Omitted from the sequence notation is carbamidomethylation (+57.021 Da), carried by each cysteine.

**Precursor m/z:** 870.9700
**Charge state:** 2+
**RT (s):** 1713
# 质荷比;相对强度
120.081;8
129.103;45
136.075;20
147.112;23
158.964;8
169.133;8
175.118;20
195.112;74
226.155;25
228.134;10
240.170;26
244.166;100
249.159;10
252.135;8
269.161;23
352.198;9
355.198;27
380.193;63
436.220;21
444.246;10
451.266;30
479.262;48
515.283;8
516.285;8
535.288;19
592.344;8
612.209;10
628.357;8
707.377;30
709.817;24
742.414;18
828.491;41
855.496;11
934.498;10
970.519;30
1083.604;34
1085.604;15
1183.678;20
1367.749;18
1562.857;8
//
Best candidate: (ac)-M(ox)IAGQVLDINLAAEPK (highly likely, 90%)
Chemical formula: C76H129N19O25S | Calculated monoisotopic mass: 1739.9128 Da | Precursor error: +7.3 ppm | Share of listed intensity explained: 37% | Taxon: Homo sapiens | Order not shown by the fragments: M1-A3, G4-V6, N10-L11, A13-E14
Fragment ions: 129.103 [y1-H2O+] | 147.112 [y1+] | 226.155 [y2-H2O+] | 244.166 [y2+] | 355.198 [y3-H2O+] | 444.246 [y4+] | 515.283 [y5+] | 742.414 [y7+] | 855.496 [y8+] | 970.519 [y9+] | 1083.604 [y10+] | 1367.749 [y13+]

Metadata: The sample was taken from Homo sapiens. Sample conditions: material: lung tissue; clinical group: adjacent non-tumor lung; method: label-free LC-MS/MS, Q Exactive, basic reversed-phase fractionation; fraction: bRPLC fraction 10. The proteins were cleaved with trypsin. Fragmentation by HCD.